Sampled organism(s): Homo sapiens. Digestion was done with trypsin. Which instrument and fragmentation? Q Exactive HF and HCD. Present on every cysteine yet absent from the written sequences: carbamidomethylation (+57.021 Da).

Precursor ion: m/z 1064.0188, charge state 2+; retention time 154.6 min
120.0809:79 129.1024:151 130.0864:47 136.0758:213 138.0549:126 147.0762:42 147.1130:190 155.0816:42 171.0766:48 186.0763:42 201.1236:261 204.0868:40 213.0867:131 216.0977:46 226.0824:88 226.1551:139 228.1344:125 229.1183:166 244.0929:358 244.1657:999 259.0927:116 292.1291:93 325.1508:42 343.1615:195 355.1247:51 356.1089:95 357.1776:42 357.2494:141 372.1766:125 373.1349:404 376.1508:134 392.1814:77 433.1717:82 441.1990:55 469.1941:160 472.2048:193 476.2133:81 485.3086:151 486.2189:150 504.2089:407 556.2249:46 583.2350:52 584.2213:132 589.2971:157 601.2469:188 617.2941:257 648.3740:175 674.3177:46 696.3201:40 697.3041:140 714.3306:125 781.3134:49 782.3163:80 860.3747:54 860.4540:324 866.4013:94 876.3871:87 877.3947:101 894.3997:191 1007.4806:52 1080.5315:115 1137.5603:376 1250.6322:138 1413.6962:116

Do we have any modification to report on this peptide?
Modifications to report: none.

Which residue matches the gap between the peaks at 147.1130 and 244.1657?
The interval measures 97.0527 and matches proline (P), residue mass 97.0528.

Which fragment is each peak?
y2 = 244.1657, PDYGA internal = 504.2089, NEE internal = 373.1349, y11 = 1137.5603, NE internal = 244.0929, y8 = 860.4540, a2 = 201.1236, PDYGAI internal = 617.2941, Y immonium = 136.0758, b3 = 343.1615, b4 = 472.2048, y1 = 147.1130, b5 = 601.2469, y6 = 648.3740, b2 = 229.1183, y5 = 485.3086, y1-H2O = 129.1024, LNEE internal = 486.2189, y3 = 357.2494, b6-NH3 = 697.3041, y2-H2O = 226.1551, y12 = 1250.6322, YPD internal = 376.1508, b5-NH3 = 584.2213, PD internal = 213.0867, LN internal = 228.1344, b6 = 714.3306, EEL internal = 372.1766, y13 = 1413.6962, EE internal = 259.0927, y10 = 1080.5315, b7 = 877.3947, YGA internal = 292.1291, NE-H2O internal = 226.0824, GYPD internal = 433.1717, b7-NH3 = 860.3747, b5-H2O = 583.2350, NEE-H2O internal = 355.1247, y1-NH3 = 130.0864, NE-CO internal = 216.0977, LNE internal = 357.1776, b3-H2O = 325.1508, b6-H2O = 696.3201

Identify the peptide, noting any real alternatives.
DLNEELYLGGYPDYGAIPK
Posterior probability: 99%

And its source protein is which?
Basement membrane-specific heparan sulfate proteoglycan core protein (HSPG2, P98160), residues 3791 to 3809.

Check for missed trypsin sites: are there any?
It has none.

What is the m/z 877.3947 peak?
The peak at m/z 877.3947 is b7: the first 7 residues (DLNEELY), charge 1+.